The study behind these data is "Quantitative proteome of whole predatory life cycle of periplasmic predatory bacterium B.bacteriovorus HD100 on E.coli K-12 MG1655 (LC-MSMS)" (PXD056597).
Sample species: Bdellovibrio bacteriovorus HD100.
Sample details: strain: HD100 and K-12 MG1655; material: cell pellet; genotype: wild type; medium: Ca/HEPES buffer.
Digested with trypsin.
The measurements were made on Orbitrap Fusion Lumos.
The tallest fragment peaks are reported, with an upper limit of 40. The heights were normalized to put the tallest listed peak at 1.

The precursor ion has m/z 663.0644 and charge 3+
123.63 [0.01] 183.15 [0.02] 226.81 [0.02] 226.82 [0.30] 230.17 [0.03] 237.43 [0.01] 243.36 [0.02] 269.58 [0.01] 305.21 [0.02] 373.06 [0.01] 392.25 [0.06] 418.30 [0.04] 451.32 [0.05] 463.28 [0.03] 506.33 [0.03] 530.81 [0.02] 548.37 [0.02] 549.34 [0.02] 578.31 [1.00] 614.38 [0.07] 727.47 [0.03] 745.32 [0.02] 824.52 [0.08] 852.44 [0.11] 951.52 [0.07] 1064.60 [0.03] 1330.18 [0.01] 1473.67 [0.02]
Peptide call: (tmtpro)-IMSTDVLVPLYK(tmtpro), probability 99%
Calculated mass: 1986.1721 Da; Explained intensity: 24%; Bonds covered: 9 of 11; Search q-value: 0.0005; Taxon: Bdellovibrio bacteriovorus; Neutral mass: 1986.171 Da
Ion assignments: cleaved tag = 305.21; b1 = 418.30; y1 = 451.32; b2 = 549.34; y2 = 614.38; y3 = 727.47; y4 = 824.52; b5 = 852.44; b6 = 951.52; b7 = 1064.60